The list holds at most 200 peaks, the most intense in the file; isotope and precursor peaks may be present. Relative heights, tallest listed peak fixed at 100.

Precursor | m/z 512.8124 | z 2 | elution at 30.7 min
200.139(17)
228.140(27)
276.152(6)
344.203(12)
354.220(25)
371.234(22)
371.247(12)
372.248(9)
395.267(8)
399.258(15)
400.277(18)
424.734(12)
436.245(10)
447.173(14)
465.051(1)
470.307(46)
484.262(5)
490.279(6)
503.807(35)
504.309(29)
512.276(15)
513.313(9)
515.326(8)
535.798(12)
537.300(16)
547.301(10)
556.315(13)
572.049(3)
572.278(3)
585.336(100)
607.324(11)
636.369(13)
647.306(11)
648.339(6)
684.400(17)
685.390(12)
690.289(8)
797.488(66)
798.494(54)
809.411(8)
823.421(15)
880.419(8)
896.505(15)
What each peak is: 371.234 -> y3; 470.307 -> y4; 585.336 -> y5; 684.400 -> y6; 797.488 -> y7; 354.220 -> y3-NH3; 537.300 -> b5-H2O; 636.369 -> b6-H2O; 200.139 -> a2; 503.807 -> precursor-H2O^2; 504.309 -> precursor-H2O^2 13C; 798.494 -> y7 13C
ID: QVLVDVPVR (confidence 99%)
PTMs: none; Elemental formula: C46H81N13O13; Calculated mass: 1023.6077 Da; Precursor error: +2.5 ppm; Matched intensity: 58%; Taxon: Chlamydomonas reinhardtii; Measured neutral mass: 1023.610 Da

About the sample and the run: The biological source of the sample is Chlamydomonas reinhardtii. Conditions of this sample: material: purified mitochondria; extract: immunoprecipitation eluate. Digest: trypsin. These spectra were measured on Q Exactive.